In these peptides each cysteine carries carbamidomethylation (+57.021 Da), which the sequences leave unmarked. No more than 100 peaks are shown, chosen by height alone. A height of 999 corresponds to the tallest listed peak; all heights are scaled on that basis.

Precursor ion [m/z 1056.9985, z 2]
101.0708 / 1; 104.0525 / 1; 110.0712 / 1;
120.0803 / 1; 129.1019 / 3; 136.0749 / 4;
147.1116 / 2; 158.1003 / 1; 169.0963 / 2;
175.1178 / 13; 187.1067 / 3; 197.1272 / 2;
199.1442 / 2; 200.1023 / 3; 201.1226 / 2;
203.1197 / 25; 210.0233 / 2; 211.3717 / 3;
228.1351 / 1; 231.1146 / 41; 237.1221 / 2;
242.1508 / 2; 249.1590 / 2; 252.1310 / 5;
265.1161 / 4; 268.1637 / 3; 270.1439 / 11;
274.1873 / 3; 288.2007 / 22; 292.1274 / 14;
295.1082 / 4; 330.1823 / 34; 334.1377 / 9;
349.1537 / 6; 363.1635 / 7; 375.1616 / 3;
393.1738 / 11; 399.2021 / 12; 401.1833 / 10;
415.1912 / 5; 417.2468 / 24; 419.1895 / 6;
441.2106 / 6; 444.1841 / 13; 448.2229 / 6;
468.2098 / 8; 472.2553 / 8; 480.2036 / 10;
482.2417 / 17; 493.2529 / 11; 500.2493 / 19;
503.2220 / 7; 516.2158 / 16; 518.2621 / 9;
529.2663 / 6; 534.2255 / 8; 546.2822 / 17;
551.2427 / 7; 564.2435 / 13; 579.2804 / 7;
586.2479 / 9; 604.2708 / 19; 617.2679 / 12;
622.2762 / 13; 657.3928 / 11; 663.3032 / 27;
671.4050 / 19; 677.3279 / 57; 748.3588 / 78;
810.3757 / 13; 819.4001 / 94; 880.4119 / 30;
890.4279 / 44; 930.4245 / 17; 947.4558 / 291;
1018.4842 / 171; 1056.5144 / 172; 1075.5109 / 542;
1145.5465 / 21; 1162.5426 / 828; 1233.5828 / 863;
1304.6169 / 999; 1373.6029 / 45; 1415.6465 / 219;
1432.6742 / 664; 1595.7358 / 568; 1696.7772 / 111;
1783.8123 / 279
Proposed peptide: MVVSTYQAASGAGAAAMEELR - confident
PTMs: none
Theoretical neutral mass: 2111.9980 Da
Share of listed intensity explained: 90%
From protein: aspartate-semialdehyde dehydrogenase (PPAR00522_LOCUS15410, A0A7S0V6D5)
Location: 185-205
Observed mass: 2111.982 Da
Stretches of unproven order: M1-V2, S4-T5
Fragment annotation: [(175.12, "y1"), (288.20, "y2"), (417.25, "y3"), (546.28, "y4"), (677.33, "y5"), (748.36, "y6"), (819.40, "y7"), (890.43, "y8"), (947.46, "y9"), (1018.48, "y10"), (1075.51, "y11"), (1162.54, "y12"), (1233.58, "y13"), (1304.62, "y14"), (1432.67, "y15"), (1595.74, "y16"), (1783.81, "y18"), (231.11, "b2"), (330.18, "b3"), (518.26, "b5"), (880.41, "b8"), (930.42, "y9-NH3"), (1415.65, "y15-NH3"), (399.20, "b4-H2O"), (500.25, "b5-H2O"), (203.12, "a2"), (169.10, "int. VS-H2O"), (187.11, "int. VS"), (199.14, "int. VV"), (200.10, "int. QA"), (237.12, "int. TY-CO"), (265.12, "int. TY"), (292.13, "int. YQ"), (363.16, "int. YQA"), (375.16, "int. TYQ-H2O"), (393.17, "int. TYQ"), (480.20, "int. STYQ"), (101.07, "Q immonium"), (104.05, "M immonium"), (136.07, "Y immonium")]

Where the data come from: The sample material stems from Polytomella sp. SAG 198.80. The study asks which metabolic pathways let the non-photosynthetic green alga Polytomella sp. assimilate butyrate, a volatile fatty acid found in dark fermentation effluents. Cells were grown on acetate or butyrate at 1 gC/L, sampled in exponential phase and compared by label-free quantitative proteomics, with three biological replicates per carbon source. Recorded for this sample: strain: SAG 198.80; material: cells; medium: HAP medium with acetate (1 gC/L); time: exponential growth phase. Protease: trypsin. Acquired on Q Exactive HF.